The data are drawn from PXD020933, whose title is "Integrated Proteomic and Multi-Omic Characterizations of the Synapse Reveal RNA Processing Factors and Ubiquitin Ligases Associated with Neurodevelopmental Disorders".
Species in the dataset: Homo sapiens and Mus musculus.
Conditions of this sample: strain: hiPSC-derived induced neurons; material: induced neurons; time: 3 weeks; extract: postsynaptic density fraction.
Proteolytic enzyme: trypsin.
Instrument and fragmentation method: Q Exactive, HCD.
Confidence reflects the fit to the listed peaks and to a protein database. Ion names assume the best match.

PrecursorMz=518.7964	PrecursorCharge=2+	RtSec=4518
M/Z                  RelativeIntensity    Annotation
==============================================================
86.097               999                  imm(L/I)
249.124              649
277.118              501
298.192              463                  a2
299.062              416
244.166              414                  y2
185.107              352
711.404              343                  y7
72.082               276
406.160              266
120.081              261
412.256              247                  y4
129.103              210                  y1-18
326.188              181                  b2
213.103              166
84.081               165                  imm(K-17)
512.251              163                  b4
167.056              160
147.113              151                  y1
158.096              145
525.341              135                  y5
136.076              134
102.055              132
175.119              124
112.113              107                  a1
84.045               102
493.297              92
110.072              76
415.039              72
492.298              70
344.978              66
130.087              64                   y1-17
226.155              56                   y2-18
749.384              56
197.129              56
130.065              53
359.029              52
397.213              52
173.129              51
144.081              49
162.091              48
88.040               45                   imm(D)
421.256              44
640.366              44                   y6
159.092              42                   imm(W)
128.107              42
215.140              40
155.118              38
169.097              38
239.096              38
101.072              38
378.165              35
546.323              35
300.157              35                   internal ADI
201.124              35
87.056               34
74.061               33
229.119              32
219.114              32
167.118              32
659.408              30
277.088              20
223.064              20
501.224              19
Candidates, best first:
#1 [+26.0157]-IWADIPAPK: 90%
Modified residues: an acetaldehyde adduct on the N-terminus
Calculated monoisotopic mass: 1035.5753 Da
Backbone bonds with an ion: 6 of 8
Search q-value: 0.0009
Observed mass: 1035.578 Da
Order taken from the database: I1-W2, P6-A7